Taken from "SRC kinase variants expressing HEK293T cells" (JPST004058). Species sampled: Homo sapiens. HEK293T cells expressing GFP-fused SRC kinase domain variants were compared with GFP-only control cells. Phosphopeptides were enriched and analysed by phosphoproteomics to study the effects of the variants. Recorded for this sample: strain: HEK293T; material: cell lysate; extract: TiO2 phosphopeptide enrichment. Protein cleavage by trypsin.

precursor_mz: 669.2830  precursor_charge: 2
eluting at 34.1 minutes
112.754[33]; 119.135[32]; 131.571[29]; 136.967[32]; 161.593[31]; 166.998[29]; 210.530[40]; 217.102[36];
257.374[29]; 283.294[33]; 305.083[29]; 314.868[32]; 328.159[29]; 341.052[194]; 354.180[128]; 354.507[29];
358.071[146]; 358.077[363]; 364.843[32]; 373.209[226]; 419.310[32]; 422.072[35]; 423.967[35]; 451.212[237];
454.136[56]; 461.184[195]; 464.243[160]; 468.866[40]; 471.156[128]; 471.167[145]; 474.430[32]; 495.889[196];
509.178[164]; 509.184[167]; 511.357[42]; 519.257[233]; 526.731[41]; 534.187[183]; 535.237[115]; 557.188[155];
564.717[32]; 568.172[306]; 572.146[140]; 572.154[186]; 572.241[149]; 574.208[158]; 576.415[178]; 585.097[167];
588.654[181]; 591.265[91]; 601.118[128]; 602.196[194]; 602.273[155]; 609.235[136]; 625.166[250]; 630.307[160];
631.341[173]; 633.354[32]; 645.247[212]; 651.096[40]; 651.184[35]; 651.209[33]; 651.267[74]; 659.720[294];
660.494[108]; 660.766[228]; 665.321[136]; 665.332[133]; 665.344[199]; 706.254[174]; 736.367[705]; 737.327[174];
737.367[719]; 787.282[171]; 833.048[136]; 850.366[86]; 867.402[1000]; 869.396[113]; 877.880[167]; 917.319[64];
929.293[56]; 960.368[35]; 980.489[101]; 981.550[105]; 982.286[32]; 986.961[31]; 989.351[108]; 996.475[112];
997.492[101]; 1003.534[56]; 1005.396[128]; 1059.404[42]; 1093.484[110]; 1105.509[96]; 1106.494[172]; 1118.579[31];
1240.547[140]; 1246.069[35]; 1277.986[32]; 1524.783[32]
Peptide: Y[Phospho]NIMAFNAADK
Confidence in the match: 0.99
Elemental formula: C56H85N14O20PS
Monoisotopic mass: 1336.5523 Da
Error: -0.6 ppm
Explained intensity: 27%
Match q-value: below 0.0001
Assignments:
- y6, 665.321
- y7, 736.367
- y8, 867.402
- y9, 980.489
- b2, 358.077
- b3, 471.167
- b4, 602.196
- b8, 1005.396
- y8-NH3, 850.366
- b2-NH3, 341.052
- b3-NH3, 454.136
- b7-NH3, 917.319
- b9-NH3, 1059.404
- a4, 574.208
- parent-NH3^2, 660.766